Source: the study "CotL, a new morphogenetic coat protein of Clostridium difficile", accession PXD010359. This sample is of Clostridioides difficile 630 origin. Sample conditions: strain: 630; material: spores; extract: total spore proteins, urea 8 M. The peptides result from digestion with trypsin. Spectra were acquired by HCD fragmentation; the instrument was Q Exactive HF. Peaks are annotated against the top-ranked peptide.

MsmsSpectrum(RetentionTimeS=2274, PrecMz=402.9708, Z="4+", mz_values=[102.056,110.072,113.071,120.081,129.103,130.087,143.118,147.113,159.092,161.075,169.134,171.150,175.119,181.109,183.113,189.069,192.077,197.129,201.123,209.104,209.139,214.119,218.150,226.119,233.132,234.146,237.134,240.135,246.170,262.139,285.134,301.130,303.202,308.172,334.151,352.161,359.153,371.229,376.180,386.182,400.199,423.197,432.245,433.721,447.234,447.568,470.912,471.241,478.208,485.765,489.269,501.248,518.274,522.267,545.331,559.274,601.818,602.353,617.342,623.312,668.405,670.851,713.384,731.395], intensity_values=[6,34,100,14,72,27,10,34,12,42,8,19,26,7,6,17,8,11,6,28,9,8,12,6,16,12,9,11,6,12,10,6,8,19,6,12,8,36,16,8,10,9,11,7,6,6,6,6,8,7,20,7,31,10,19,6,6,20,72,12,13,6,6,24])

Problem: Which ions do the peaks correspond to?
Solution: 147.11 y1, 262.14 y2, 376.18 y3, 489.27 y4, 602.35 y5, 731.40 y6, 601.82 y10 2+, 447.23 y11 3+, 470.91 y12 3+, 617.34 b11 2+, 129.10 y1-H2O, 130.09 y1-NH3, 359.15 y3-NH3, 713.38 y6-H2O, 485.77 y8-H2O 2+, 171.15 a2, 308.17 int VAH, 352.16 int HVD, 371.23 int KEL, 423.20 int AHVD, 102.06 imm(E), 110.07 imm(H), 447.57 y11 3+ M+1

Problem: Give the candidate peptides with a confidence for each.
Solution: VVAHVDEKELLNDK - very strong, 99%

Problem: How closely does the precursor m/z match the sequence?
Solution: By calculation the m/z is 402.9702, which means an error of +1.4 ppm.

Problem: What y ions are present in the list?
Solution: y1, y2, y3, y4, y5, y6, y10, y11 and y12.

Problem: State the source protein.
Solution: Hydrolase beta-lactamase-like (CD630_27420, Q183H6), residues 76 to 89.

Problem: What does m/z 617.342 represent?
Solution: m/z 617.342 represents b11 2+, namely the first 11 residues (VVAHVDEKELL), charge 2+.